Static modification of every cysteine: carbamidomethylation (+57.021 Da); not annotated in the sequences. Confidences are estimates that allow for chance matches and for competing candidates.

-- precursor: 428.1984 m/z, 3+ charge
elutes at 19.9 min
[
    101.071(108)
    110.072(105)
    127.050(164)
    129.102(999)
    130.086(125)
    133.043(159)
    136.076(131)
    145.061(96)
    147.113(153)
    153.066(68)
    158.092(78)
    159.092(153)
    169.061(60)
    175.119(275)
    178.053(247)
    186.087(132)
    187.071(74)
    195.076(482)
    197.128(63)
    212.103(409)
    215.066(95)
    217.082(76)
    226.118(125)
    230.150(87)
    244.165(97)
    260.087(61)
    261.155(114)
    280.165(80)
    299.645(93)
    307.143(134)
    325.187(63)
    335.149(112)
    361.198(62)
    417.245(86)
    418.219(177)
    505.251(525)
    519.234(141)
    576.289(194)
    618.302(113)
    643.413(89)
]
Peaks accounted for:
- 175.119: y1+
- 361.198: y2+
- 418.219: y3+
- 505.251: y4+
- 576.289: y5+
- 230.150: b2+
- 158.092: y1-NH3+
- 133.043: C(cam) immonium
- 159.092: W immonium
Call: TKTDCTASGWR
Conf.: secure, 99%
Modified residues: only the fixed ones
Calculated monoisotopic mass: 1281.5772 Da
Precursor error: -3.0 ppm
Share of listed intensity explained: 26%
Bonds covered: 6 of 10
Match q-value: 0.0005
Order taken from the database: T1-K2, T3-T6

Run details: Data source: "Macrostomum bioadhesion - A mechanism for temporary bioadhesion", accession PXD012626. The sample was obtained from Macrostomum lignano. Recorded for this sample: strain: DV1; material: adhesive footprints. The digestion used trypsin. The spectra come from Q Exactive, and fragmentation was by HCD.